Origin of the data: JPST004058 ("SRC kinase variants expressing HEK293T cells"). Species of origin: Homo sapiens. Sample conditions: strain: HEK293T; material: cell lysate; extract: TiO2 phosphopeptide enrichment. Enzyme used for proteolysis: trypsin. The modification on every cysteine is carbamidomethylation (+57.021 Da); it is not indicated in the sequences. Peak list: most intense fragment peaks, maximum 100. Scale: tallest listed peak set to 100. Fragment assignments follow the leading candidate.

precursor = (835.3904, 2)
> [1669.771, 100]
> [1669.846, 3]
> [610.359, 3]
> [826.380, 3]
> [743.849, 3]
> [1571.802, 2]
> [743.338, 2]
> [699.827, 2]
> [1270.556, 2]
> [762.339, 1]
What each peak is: y10 1270.556 | y11^2 +K 699.827 | y12^2 +S 743.338 | b6 610.359 | b13^2 762.339 | precursor-H2O^2 826.380 | precursor 1669.771
Candidate: SPSKPLPEVTDEY[+79.9663]K (fair) / SPSKPLPEVT[+79.9663]DEYK (speculative)
The peaks do not settle the modification site.
From protein: Lupus La protein (SSB, P05455)
Protein's organism: Homo sapiens